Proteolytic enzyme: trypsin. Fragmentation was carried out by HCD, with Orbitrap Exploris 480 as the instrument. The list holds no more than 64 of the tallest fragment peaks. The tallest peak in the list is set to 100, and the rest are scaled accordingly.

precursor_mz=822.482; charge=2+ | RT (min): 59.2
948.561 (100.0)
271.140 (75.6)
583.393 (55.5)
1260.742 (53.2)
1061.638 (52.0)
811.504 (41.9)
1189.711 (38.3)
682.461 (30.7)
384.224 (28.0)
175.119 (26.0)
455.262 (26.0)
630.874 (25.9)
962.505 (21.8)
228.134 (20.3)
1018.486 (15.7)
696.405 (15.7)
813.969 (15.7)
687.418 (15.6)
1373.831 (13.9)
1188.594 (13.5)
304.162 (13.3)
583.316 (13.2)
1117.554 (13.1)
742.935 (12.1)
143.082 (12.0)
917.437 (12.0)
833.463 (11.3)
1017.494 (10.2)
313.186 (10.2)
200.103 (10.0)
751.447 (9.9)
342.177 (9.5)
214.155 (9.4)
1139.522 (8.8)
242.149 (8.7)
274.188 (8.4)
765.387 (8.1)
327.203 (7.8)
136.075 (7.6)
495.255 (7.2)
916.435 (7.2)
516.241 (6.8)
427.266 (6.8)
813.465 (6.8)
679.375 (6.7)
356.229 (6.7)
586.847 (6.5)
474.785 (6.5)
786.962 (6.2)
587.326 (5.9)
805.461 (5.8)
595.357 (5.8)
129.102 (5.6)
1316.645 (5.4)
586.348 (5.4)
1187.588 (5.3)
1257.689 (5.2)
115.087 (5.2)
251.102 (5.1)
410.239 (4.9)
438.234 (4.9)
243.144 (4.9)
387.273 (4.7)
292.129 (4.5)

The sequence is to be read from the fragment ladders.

The neutral mass of the precursor (m/z 822.482, 2+) is 1642.949 Da.

The y series is read from the C-terminus and starts from water plus a proton (19.018):
y1 175.119: +156.101 = R
y2 274.188: +99.069 = V
y3 387.273: +113.085 = L/I
y5 583.393: +196.120 = perhaps P + V (order unknown)
y6 682.461: +99.068 = V
y7 811.504: +129.043 = E
y8 948.561: +137.057 = H
y9 1061.638: +113.077 = L/I
y10 1189.711: +128.073 = Q
y11 1260.742: +71.031 = A
y12 1373.831: +113.089 = L/I
Last y ion to whole peptide (MH+): 270.13 = perhaps N + R (order unknown)

b series, N-terminal residue first, counted from a proton (1.007):
b2 143.082: +142.075 = tentatively A + A
b3 271.140: +128.058 = Q
b4 384.224: +113.084 = L/I
b5 455.262: +71.038 = A
b6 583.316: +128.054 = Q
b7 696.405: +113.089 = L/I
b8 833.463: +137.058 = H
b9 962.505: +129.042 = E
b? 1257.689: +295.184 = a gap that this step does not resolve
End of the b ladder to MH+ - H2O: 368.26 = a gap that this step does not resolve

Result: [142.075 Da]QLAQLHEV[196.120 Da]LVR, incomplete where a mass is shown. Read L as L or I.

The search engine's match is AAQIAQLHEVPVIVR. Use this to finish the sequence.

AA accounts for the 142.075 gap (calc. 142.074).
PV accounts for the 196.120 gap (calc. 196.121).
Its calculated mass is 1642.952 Da, and the precursor gives 1642.949.

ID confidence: near certain
Annotated peaks: y_8 948.561; b_3 271.140; y_5 583.393; y_11 1260.742; y_9 1061.638; y_7 811.504; y_10 1189.711; y_6 682.461; b_4 384.224; y_1 175.119; b_5 455.262; y_11^2+ 630.874; b_9 962.505; b_7 696.405; parent-NH3^2+ 813.969; y_12^2+ 687.418; y_12 1373.831; b_6 583.316; y_13-NH3^2+ 742.935; b_2 143.082; b_8 833.463; int AQI 313.186; int AQ 200.103; y_13^2+ 751.447; int QI-CO 214.155; int QI 242.149; y_2 274.188; a_5 427.266; b_7-NH3 679.375; a_4 356.229; y_10-NH3^2+ 586.847; y_8^2+ 474.785; y_14^2+ 786.962; y_10^2+ 595.357; y_10-H2O^2+ 586.348; b_12 1257.689; a_2 115.087; b_5-NH3 438.234; a_3 243.144; y_3 387.273